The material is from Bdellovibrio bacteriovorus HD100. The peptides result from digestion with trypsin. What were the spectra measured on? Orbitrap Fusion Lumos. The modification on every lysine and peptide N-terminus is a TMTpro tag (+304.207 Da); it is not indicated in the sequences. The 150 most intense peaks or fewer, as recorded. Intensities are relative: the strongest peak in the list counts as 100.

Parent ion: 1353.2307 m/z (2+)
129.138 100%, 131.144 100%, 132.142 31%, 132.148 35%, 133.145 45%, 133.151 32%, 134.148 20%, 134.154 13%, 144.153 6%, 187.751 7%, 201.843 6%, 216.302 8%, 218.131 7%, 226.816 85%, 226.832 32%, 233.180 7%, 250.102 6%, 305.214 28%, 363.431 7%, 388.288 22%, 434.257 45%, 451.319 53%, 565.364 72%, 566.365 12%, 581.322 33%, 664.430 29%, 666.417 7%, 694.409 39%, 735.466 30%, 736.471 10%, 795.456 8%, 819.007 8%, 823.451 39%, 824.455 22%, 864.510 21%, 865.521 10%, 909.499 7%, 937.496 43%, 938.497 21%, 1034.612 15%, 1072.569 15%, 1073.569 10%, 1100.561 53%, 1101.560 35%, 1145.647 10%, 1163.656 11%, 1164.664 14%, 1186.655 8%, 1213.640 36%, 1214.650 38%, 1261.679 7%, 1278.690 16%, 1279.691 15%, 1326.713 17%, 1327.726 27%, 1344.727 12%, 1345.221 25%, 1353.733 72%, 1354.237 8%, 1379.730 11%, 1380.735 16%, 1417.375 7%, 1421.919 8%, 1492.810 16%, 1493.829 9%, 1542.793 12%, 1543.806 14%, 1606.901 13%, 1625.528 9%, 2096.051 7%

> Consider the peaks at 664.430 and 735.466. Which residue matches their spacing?
The distance between the peaks is 71.036, which fits the residue mass of alanine (A), 71.037.

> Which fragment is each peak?
129.138 [reporter ion]; 131.144 [reporter ion]; 132.142 [reporter ion]; 132.148 [reporter ion]; 133.145 [reporter ion]; 133.151 [reporter ion]; 134.148 [reporter ion]; 134.154 [reporter ion]; 305.214 [tag ion]; 434.257 [b1]; 451.319 [y1]; 565.364 [y2]; 566.365 [y2+i]; 581.322 [b2]; 664.430 [y3]; 666.417 [a3]; 694.409 [b3]; 735.466 [y4]; 736.471 [y4+i]; 795.456 [a4]; 823.451 [b4]; 824.455 [b4+i]; 864.510 [y5]; 865.521 [y5+i]; 909.499 [a5]; 937.496 [b5]; 938.497 [b5+i]; 1034.612 [y7]; 1100.561 [b6]; 1101.560 [b6+i]; 1145.647 [y8-H2O]; 1163.656 [y8]; 1164.664 [y8+i]; 1213.640 [b7]; 1214.650 [b7+i]; 1278.690 [y9]; 1279.691 [y9+i]; 1326.713 [b8]; 1327.726 [b8+i]; 1379.730 [y10]; 1380.735 [y10+i]; 1492.810 [y11]; 1542.793 [b10]; 1543.806 [b10+i]

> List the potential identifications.
EFLENYLLTDEGLEAVNK
How sure: 99%

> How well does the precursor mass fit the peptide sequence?
Calculation gives m/z 1353.2301, hence an error of +0.4 ppm.

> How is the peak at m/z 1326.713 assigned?
Peak at m/z 1326.713, assigned b8: the first 8 residues (EFLENYLL), charge 1+.